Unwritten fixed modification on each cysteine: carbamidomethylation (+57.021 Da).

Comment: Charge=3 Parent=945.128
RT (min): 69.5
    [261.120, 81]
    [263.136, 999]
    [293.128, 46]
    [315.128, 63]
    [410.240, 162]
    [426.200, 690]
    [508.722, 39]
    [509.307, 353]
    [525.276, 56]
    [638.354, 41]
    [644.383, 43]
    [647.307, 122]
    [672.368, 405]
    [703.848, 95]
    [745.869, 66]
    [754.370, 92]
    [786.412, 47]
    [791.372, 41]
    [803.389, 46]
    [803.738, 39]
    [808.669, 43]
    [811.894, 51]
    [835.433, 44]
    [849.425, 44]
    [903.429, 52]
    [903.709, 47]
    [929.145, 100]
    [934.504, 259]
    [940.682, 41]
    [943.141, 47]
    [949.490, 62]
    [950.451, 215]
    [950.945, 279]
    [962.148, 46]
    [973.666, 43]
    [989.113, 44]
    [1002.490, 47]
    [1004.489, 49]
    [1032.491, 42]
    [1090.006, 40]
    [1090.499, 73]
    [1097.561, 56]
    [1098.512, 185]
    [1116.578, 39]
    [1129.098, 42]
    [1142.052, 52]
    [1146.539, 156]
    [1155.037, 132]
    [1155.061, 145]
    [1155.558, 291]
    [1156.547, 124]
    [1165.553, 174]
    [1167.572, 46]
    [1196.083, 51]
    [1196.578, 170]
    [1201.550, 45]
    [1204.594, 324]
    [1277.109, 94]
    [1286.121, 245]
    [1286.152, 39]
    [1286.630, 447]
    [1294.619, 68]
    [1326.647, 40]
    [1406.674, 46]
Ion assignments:
263.136 y_2
426.200 y_3
1286.630 y_23-H2O++
672.368 internal-PQAIVY
509.307 internal-PQAIV
1204.594 b_22++
1155.558 b_21++ isotope
950.945 b_17++ isotope
934.504 y_8
1286.121 b_23++
950.451 b_17++
1098.512 b_20++
410.240 internal-PQAI
1146.539 b_11-H2O
1155.061 b_21++
647.307 b_12++
703.848 b_13++
1277.109 b_23-H2O++
754.370 b_14++
1090.499 b_20-NH3++ isotope
745.869 b_14-NH3++
315.128 b_3
525.276 y_4
1097.561 y_9
811.894 b_15++
1196.083 b_22-NH3++
1406.674 b_13
803.389 b_15-NH3++
849.425 b_8
638.354 y_5
1326.647 y_11
1090.006 b_20-NH3++
Proposed peptide: DQAVAVQHSVEEITDNYPQAIVYPF
Estimated probability: 99%
Modified residues: none
Share of listed intensity explained: 76%
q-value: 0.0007
From protein: DNA-dependent protein kinase catalytic subunit (PRKDC, P78527)
Precursor neutral mass: 2832.362 Da

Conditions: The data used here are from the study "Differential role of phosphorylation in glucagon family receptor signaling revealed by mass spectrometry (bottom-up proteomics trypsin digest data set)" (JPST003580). The sample was prepared from Homo sapiens. Experimental condition: strain: FreeStyle 293-F; material: cells; treatment: biotinylated GCGR agonist; dose: 1 µM; time: 10 min. Peptides were generated by digestion with trypsin.